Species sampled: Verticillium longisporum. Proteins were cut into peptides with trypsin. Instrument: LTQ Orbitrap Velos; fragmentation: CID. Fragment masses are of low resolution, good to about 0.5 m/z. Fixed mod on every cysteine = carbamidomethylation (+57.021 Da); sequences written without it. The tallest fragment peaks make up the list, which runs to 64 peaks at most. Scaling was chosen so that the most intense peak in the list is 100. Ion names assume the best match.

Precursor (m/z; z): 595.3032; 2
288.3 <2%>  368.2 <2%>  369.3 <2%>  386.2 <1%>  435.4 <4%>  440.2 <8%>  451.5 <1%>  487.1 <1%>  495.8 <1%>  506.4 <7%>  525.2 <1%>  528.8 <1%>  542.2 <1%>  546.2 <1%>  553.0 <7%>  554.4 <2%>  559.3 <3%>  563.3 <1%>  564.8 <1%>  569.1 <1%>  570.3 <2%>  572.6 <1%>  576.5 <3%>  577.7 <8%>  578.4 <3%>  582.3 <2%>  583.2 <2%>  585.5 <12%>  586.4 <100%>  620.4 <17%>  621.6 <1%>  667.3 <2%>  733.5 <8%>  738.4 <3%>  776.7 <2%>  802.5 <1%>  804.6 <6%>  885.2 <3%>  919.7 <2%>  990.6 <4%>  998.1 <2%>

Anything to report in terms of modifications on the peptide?
Yep: oxidation on M9.

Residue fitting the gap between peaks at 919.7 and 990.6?
The step is 70.9; alanine (A) has residue mass 71.0 and matches it.

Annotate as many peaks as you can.
435.4 [y3], 440.2 [b5-NH3], 506.4 [y4], 570.3 [b6], 586.4 [prec-H2O(2+)], 620.4 [y5], 733.5 [y6], 738.4 [b8-NH3], 804.6 [y7], 919.7 [y8], 990.6 [y9]

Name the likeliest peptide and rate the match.
QAADALNAM(+15.99)IR
Posterior probability: 99%

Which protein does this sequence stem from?
Phosphorylcholine phosphatase (HYQ45_009646, A0A8I2ZHZ7), residues 63 to 73 (other genes whose proteins hold it: 1).

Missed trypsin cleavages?
Missed sites: 0.

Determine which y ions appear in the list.
y3, y4, y5, y6, y7, y8 and y9.

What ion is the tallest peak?
Identity of m/z 586.4: prec-H2O(2+) - the whole peptide after loss of water.